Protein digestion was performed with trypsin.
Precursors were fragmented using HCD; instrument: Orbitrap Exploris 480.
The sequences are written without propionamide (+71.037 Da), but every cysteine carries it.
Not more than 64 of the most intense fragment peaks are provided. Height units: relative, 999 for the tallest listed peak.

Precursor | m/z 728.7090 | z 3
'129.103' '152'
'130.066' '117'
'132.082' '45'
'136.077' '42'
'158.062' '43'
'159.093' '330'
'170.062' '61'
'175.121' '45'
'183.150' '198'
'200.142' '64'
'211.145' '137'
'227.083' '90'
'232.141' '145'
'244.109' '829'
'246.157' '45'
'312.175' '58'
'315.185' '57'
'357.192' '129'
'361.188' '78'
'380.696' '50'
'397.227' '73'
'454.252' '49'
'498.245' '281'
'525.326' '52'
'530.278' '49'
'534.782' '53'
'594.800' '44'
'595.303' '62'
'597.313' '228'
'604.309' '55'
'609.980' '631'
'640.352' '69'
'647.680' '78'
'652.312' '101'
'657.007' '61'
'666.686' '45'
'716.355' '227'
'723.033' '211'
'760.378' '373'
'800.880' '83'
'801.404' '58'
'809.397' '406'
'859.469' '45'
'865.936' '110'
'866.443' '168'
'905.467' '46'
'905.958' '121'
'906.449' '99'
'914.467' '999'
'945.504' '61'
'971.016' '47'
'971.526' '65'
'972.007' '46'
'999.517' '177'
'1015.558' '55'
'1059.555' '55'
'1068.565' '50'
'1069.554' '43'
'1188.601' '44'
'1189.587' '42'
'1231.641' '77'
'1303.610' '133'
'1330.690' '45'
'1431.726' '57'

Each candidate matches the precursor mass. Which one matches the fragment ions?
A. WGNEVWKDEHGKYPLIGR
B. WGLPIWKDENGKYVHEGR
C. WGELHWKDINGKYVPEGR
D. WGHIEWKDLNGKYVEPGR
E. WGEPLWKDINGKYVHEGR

WGLPIWKDENGKYVHEGR, choice B. Matches among the b and y ions: 5 for A, 22 for B, 7 for C, 6 for D and 13 for E.

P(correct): 99%
Annotated peaks: [(175.121, "y1+"), (232.141, "y2+"), (361.188, "y3+"), (498.245, "y4+"), (597.313, "y5+"), (760.378, "y6+"), (380.696, "y6++"), (945.504, "y8+"), (1059.555, "y9+"), (530.278, "y9++"), (1188.601, "y10+"), (594.800, "y10++"), (1303.610, "y11+"), (652.312, "y11++"), (1431.726, "y12+"), (716.355, "y12++"), (809.397, "y13++"), (865.936, "y14++"), (914.467, "y15++"), (609.980, "y15+++"), (971.016, "y16++"), (647.680, "y16+++"), (999.517, "y17++"), (666.686, "y17+++"), (244.109, "b2+"), (357.192, "b3+"), (454.252, "b4+"), (800.880, "y13-NH3++"), (905.467, "y15-H2O++"), (905.958, "y15-NH3++"), (723.033, "prec-NH3+++"), (183.150, "int(LP-CO)"), (211.145, "int(LP)"), (315.185, "int(WK)"), (397.227, "int(PIW)"), (525.326, "int(PIWK)"), (640.352, "int(PIWKD)"), (136.077, "Imm-Y"), (159.093, "Imm-W"), (595.303, "y10++ isotope"), (866.443, "y14++ isotope"), (971.526, "y16++ isotope")]